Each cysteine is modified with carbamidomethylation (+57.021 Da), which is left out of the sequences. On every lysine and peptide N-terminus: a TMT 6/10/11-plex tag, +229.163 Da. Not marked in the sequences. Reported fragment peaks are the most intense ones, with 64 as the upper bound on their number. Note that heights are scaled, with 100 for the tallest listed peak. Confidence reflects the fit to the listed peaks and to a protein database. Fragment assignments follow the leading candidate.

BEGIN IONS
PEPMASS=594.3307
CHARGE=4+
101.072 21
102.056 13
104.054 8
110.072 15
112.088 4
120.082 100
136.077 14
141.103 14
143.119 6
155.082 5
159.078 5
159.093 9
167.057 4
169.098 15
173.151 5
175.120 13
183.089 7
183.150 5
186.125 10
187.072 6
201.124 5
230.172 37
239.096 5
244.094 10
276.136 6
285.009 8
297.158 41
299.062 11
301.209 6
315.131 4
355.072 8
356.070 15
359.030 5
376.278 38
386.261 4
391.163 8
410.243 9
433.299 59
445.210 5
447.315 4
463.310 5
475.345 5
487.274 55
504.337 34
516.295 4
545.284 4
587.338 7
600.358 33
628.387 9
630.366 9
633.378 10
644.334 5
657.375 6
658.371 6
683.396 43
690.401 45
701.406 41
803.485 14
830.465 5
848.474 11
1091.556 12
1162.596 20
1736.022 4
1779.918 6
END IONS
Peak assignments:
ion	m/z
y1+	376.278
y2+	433.299
y3+	504.337
y4+	633.378
y5+	690.401
y6+	803.485
b1+	301.209
b3+	487.274
b4+	600.358
b5+	701.406
b6+	848.474
b8+	1091.556
b9+	1162.596
b5-H2O+	683.396
b6-H2O+	830.465
internal AP-CO	141.103
internal AD-CO	159.078
internal AP	169.098
internal AD	187.072
internal QD	244.094
internal FQ	276.136
internal PAQ	297.158
internal QDA	315.131
internal FQD	391.163
internal PAQL	410.243
immonium Q	101.072
immonium E	102.056
immonium F	120.082
intact tag	230.172
Top hit: AADITFQDAPAQLLGEAGK - 99%
Modifications: only the fixed ones
Chemical formula: C100[13C]8H174N24[15N]2O33
Theoretical neutral mass: 2373.2946 Da
Cleavages seen: 13 of 18
From protein: Acyl-CoA dehydrogenase (H16_A1068, Q0KCR2)
Residues: 199-217
Measured neutral mass: 2373.294 Da
Order not shown by the fragments: A2-D3, Q7-D8, P10-L13

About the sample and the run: The sample derives from Cupriavidus necator H16. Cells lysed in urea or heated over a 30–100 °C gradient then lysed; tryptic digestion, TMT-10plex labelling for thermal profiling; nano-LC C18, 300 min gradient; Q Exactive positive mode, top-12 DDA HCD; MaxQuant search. Sample conditions: strain: H16; material: cells. Peptides were produced with trypsin as the protease. For these measurements the instrument was Q Exactive. Note that fragments of known charge are reported as if singly charged.